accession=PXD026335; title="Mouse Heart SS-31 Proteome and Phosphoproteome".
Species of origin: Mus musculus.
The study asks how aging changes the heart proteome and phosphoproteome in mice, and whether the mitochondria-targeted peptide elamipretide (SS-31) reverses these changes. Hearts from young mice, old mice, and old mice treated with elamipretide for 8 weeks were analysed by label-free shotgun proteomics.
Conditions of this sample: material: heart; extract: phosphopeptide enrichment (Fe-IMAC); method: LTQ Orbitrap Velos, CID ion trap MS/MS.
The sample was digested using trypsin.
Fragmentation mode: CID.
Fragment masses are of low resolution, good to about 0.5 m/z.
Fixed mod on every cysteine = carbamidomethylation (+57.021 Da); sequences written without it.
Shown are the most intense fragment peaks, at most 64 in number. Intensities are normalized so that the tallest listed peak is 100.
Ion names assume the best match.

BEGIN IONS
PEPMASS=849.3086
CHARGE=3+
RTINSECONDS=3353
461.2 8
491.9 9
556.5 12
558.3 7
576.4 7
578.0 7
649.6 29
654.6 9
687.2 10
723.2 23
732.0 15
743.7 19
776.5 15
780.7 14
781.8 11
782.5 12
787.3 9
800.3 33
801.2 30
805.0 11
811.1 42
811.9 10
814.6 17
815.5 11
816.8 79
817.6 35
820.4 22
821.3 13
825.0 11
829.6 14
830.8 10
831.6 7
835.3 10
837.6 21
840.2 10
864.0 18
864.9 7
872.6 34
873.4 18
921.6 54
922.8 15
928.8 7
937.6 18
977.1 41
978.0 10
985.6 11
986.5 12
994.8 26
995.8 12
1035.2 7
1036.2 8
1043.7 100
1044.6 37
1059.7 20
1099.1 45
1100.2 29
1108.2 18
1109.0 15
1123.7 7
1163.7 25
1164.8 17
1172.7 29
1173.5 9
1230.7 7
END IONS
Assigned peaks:
- 461.2: b4
- 491.9: y7++
- 556.5: y8++
- 558.3: b5-H2O
- 649.6: y10++
- 687.2: b6-H2O
- 723.2: y11++
- 780.7: y12++
- 816.8: precursor-H3PO4+++
- 820.4: b7 or y19+++
- 864.0: y13++
- 872.6: y14-H3PO4++
- 921.6: y14++
- 1043.7: y16++
- 1108.2: y17++
- 1123.7: y18-H3PO4++
- 1172.7: y18++
Possible peptides:
  SDEEDEDS(+79.97)DFGEEQRDCYLK (99%)
Formula: C99H145N26O49PS; Precursor mass error: -2.8 ppm; Explained intensity: 38%; From protein: Glycerol-3-phosphate acyltransferase 1, mitochondrial (Gpam, Q61586); Measured neutral mass: 2544.904 Da; Order not shown by the fragments: S1-D2, D5-E6, G11-E12, Q14-K20